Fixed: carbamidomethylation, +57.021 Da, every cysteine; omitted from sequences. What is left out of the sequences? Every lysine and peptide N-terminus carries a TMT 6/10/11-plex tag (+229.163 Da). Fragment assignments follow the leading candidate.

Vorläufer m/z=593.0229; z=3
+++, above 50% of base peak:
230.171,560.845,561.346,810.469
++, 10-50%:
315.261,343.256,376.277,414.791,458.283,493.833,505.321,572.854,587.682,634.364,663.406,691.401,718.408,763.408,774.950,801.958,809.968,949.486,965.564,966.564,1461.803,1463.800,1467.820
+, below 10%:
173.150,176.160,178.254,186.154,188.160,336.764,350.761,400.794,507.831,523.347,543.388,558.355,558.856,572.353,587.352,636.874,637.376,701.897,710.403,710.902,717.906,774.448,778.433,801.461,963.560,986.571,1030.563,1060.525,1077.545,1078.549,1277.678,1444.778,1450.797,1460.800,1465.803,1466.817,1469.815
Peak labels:
376.28,y1
505.32,y2
634.36,y3
763.41,y4
949.49,y5
1077.55,y6
717.91,y7^2+
343.26,b1
350.76,b2^2+
414.79,b3^2+
507.83,b4^2+
572.35,b5^2+
636.87,b6^2+
1060.53,y6-NH3
315.26,a1
587.35,precursor-NH3^3+
230.17,tag ion
572.85,b5^2+ M+1
587.68,precursor-NH3^3+ M+1
1078.55,y6 M+1
Best match: LKQWEEEK - high, 99%
Calculated monoisotopic mass: 1776.0390 Da
Precursor error: +4.4 ppm
Cleavages seen: 7 of 7
Protein: Transcriptional regulator, AsnC family (Dhaf_2404, B8FTJ8)
Protein's organism: Desulfitobacterium hafniense
Precursor neutral mass: 1776.047 Da
Residues the ladder does not order: none

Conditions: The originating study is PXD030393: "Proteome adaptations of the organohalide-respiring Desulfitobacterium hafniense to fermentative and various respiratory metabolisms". The sample derives from Desulfitobacterium hafniense DCB-2. Recorded for this sample: strain: DCB-2; material: cells; extract: OFF-Gel peptide fraction; fraction: 03. Enzyme used for proteolysis: trypsin. Fragmentation was carried out by HCD, with Orbitrap Fusion Lumos as the instrument.